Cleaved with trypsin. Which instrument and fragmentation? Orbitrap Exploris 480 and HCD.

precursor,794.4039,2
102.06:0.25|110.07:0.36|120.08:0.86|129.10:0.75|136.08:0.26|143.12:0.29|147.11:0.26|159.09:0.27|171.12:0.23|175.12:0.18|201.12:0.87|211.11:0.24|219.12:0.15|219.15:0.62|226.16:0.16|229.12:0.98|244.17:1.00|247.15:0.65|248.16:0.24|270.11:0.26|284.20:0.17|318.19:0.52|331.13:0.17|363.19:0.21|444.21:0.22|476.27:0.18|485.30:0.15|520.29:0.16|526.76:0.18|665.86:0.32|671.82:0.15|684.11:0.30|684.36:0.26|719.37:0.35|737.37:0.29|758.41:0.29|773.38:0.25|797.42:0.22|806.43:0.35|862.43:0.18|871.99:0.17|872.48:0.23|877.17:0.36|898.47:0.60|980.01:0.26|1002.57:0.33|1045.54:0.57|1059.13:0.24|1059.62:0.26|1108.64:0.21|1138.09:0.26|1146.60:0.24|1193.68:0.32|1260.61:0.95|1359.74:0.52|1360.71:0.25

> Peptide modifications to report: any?
No, nothing to report.

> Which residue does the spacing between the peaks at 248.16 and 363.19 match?
Here the gap is 115.03, a match for aspartate (D) with its residue mass of 115.03.

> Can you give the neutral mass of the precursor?
Multiplying (m/z − 1.00728) by 2 gives a neutral mass of 1586.793 Da.

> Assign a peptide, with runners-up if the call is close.
EVVGGTFTSYALDTK
Posterior probability: 99%

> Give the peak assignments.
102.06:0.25 a1|110.07:0.36 ?|120.08:0.86 imm F|129.10:0.75 y1-18|136.08:0.26 imm Y|143.12:0.29 ?|147.11:0.26 y1|159.09:0.27 ?|171.12:0.23 ?|175.12:0.18 ?|201.12:0.87 a2|211.11:0.24 b2-18|219.12:0.15 ?|219.15:0.62 ?|226.16:0.16 ?|229.12:0.98 b2|244.17:1.00 ?|247.15:0.65 ?|248.16:0.24 y2|270.11:0.26 ?|284.20:0.17 ?|318.19:0.52 ?|331.13:0.17 ?|363.19:0.21 y3|444.21:0.22 ?|476.27:0.18 y4|485.30:0.15 ?|520.29:0.16 ?|526.76:0.18 ?|665.86:0.32 ?|671.82:0.15 ?|684.11:0.30 ?|684.36:0.26 ?|719.37:0.35 ?|737.37:0.29 ?|758.41:0.29 ?|773.38:0.25 b8-18|797.42:0.22 ?|806.43:0.35 ?|862.43:0.18 ?|871.99:0.17 ?|872.48:0.23 ?|877.17:0.36 ?|898.47:0.60 ?|980.01:0.26 ?|1002.57:0.33 ?|1045.54:0.57 y9|1059.13:0.24 ?|1059.62:0.26 ?|1108.64:0.21 ?|1138.09:0.26 ?|1146.60:0.24 ?|1193.68:0.32 ?|1260.61:0.95 y12|1359.74:0.52 ?|1360.71:0.25 ?

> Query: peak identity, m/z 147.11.
Peak m/z 147.11 -> y1: the last residue (K), charge 1+.